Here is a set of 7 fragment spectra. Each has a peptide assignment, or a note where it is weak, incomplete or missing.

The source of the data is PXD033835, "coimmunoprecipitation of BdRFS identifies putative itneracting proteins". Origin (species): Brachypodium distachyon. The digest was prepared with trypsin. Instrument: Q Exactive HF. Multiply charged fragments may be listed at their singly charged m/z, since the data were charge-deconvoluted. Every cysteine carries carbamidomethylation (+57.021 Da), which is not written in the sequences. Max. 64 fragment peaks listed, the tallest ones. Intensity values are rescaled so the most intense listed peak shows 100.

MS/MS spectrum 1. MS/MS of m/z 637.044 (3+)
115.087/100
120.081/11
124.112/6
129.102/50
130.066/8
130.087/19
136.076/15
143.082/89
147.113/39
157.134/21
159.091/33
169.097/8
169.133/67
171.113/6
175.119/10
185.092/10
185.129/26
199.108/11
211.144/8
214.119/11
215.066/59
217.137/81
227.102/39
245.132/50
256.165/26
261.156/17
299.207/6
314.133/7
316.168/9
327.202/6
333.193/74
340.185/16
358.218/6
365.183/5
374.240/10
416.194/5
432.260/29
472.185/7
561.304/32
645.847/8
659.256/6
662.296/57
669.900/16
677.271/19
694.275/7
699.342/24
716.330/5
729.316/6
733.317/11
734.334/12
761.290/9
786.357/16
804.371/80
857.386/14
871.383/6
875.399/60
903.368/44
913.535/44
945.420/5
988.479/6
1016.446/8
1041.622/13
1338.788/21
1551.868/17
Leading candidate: IMIAAAPTVKPVTLELGGK
Confidence in the match: good
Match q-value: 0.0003
Species: Brachypodium distachyon
Neutral mass: 1908.110 Da
Labelled peaks: 147.11 y1; 261.16 y3; 374.24 y4; 913.54 y9; 1041.62 y10; 1338.79 y13; 669.90 y13^2; 245.13 b2; 358.22 b3; 129.10 y1-18; 130.09 y1-17; 217.14 a2; 214.12 int(AAA); 256.17 int(IAA); 316.17 int(MIA); 327.20 int(IAAA)

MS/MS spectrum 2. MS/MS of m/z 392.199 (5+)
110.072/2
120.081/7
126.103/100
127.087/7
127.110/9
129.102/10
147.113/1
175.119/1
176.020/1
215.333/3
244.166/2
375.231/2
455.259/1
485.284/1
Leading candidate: DGMKFPDM(+15.99)VHSLKPNPK
Confidence in the match: speculative
Other candidates: DGM(+15.99)KFPDMVHSLKPNPK (speculative)
These differ only in where the modification sits.
Neutral mass: 1955.959 Da
Labelled peaks, assuming the first: 147.11 y1; 244.17 y2; 455.26 y4; 129.10 y1-18; 110.07 H immonium; 120.08 F immonium

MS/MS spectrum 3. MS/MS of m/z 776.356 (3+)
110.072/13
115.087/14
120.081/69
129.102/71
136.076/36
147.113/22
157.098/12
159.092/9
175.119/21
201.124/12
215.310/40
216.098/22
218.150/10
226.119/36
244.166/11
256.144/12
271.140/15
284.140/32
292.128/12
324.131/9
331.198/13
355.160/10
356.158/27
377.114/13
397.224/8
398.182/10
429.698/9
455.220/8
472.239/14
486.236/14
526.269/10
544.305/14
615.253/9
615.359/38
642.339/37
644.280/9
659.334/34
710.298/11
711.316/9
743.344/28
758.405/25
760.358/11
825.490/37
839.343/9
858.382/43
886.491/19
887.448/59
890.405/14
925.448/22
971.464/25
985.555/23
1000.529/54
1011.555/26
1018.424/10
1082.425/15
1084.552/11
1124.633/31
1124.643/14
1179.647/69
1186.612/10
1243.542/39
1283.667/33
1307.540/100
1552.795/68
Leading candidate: TNTGVGMVFLPQNEESM(+15.99)EEAK
Confidence in the match: good
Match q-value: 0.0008
Species: Brachypodium distachyon
Neutral mass: 2326.046 Da
Labelled peaks: 147.11 y1; 218.15 y2; 710.30 y6; 839.34 y7; 1082.43 y9; 1307.54 y11; 216.10 b2; 760.36 b8; 129.10 y1-18; 201.12 y2-17; 1018.42 y9-64; 1243.54 y11-64; 356.16 b4-18; 455.22 b5-18; 644.28 b7-17; 743.34 b8-17; 890.41 b9-17; 120.08 F immonium

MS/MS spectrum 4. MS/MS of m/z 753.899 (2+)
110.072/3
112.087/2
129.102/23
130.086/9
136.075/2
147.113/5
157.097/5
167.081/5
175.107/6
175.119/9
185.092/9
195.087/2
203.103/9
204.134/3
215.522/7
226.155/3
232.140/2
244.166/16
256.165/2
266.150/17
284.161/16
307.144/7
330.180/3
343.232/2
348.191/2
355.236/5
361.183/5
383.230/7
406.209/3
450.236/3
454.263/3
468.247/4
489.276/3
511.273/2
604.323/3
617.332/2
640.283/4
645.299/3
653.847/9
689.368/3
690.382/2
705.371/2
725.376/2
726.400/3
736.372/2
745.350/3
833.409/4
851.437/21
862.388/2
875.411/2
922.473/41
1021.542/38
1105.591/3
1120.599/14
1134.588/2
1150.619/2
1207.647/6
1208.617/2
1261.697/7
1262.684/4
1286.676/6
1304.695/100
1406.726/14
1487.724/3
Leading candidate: TTPSVVAFSQKGER
Confidence in the match: firm
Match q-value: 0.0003
Species: Brachypodium distachyon
Neutral mass: 1505.783 Da
Labelled peaks: 175.12 y1; 361.18 y3; 489.28 y4; 617.33 y5; 851.44 y7; 922.47 y8; 1021.54 y9; 511.27 y9^2; 1120.60 y10; 1207.65 y11; 604.32 y11^2; 1304.70 y12; 203.10 b2; 1286.68 y12-18; 185.09 b2-18; 468.25 b5-18; 175.11 a2; 266.15 int(PSV-18); 284.16 int(PSV); 383.23 int(PSVV); 454.26 int(PSVVA); 112.09 R-17 immonium

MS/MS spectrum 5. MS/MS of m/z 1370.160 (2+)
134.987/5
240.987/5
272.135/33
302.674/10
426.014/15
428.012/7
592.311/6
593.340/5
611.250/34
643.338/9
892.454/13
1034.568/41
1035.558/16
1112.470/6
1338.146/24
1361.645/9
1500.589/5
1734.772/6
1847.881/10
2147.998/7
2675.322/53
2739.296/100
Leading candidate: RDHSDVSNQLYANYAIGKDVQAM(+15.99)K
Confidence in the match: tentative
Neutral mass: 2738.305 Da
Labelled peaks: 592.31 y5; 892.45 y8; 272.14 b2; 611.25 b5; 1734.77 b15; 1847.88 b16; 2148.00 b19; 643.34 y6-64; 1361.65 prec-17^2; 2739.30 prec

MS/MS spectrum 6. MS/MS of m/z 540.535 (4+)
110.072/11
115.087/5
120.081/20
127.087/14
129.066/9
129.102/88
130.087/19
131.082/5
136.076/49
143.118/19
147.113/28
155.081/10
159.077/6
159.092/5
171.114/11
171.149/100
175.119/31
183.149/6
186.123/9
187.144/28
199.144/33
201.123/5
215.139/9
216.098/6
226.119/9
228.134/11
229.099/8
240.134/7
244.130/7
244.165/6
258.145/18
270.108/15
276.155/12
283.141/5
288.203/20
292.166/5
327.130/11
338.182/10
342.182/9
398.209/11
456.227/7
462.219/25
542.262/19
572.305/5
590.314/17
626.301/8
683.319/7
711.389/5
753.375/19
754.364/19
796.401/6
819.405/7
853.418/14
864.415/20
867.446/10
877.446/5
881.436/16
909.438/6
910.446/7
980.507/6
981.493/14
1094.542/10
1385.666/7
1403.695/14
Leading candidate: VVAGPGDKPMINVQYKGEEK
Confidence in the match: good
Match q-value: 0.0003
Species: Brachypodium distachyon
Neutral mass: 2158.111 Da
Labelled peaks: 147.11 y1; 276.16 y2; 462.22 y4; 590.31 y5; 753.38 y6; 881.44 y7; 980.51 y8; 1094.54 y9; 199.14 b2; 129.10 y1-18; 130.09 y1-17; 258.15 y2-18; 572.31 y5-18; 864.42 y7-17; 171.15 a2; 226.12 int(AGP); 228.13 int(VAG); 270.11 int(PGD); 283.14 int(AGPG); 327.13 int(GPGD); 342.18 int(PMI); 456.23 int(PMIN); 626.30 int(PGDKPM); 136.08 Y immonium

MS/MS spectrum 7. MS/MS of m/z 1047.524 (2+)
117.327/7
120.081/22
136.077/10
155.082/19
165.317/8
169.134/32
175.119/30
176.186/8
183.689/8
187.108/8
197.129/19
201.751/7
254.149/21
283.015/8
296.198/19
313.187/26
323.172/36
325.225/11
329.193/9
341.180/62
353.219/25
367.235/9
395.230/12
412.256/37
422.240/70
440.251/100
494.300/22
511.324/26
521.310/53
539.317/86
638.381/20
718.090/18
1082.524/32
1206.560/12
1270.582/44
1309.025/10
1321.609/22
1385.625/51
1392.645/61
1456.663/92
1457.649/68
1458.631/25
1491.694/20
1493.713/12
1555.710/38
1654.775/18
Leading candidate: VSGPVVVADGMGGAAM(+15.99)YELVR
Confidence in the match: good
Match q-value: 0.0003
Species: Brachypodium distachyon
Neutral mass: 2093.033 Da
Labelled peaks: 175.12 y1; 1082.52 y10; 1270.58 y12; 1385.63 y13; 1456.66 y14; 1555.71 y15; 1654.78 y16; 187.11 b2; 341.18 b4; 440.25 b5; 539.32 b6; 638.38 b7; 1321.61 y13-64; 1392.65 y14-64; 323.17 b4-18; 422.24 b5-18; 521.31 b6-18; 313.19 a4; 412.26 a5; 511.32 a6; 155.08 int(GP); 169.13 int(PV-28); 197.13 int(PV); 254.15 int(GPV); 296.20 int(PVV); 353.22 int(GPVV); 136.08 Y immonium